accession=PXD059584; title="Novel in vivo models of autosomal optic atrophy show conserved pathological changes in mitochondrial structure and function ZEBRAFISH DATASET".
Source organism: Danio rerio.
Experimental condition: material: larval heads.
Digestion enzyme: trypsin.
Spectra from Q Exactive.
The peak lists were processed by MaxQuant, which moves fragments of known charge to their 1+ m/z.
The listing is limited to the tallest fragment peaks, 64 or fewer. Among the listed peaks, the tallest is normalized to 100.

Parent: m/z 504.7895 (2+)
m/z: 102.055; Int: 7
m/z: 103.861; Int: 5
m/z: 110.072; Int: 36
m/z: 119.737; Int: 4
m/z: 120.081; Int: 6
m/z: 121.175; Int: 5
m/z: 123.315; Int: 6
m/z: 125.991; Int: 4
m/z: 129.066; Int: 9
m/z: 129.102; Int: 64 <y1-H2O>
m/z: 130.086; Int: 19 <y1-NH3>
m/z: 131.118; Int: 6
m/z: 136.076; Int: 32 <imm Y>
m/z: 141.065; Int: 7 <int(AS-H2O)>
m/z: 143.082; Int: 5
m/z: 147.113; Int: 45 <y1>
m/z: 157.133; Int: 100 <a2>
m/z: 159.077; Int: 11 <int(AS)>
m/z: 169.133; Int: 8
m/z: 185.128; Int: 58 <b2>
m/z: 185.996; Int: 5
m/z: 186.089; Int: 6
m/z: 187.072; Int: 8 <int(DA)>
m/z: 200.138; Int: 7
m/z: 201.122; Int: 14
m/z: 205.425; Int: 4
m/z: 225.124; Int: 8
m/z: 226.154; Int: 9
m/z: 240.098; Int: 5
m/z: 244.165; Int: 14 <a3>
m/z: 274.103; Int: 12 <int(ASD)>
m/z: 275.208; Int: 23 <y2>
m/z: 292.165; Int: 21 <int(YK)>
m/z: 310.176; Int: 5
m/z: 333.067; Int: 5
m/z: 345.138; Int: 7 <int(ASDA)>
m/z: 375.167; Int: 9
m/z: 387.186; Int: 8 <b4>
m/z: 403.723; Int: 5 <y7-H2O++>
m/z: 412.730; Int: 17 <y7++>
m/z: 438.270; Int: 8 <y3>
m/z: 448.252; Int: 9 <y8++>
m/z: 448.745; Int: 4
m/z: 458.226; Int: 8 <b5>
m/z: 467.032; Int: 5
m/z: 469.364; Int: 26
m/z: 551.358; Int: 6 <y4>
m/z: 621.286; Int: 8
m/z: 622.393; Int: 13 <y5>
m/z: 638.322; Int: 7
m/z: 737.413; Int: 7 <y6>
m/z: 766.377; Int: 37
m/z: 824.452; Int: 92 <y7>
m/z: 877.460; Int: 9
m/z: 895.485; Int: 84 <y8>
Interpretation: IASDALYKK, probability 99%
Mods: none
Elemental formula: C46H77N11O14
Calculated mass: 1007.5651 Da
Error: -0.7 ppm
Intensity explained: 71%
Bond coverage: 8 of 8
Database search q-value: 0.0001
Source protein: Nebulin isoform X1 (neb, A0AC58GGB3)
Observed mass: 1007.564 Da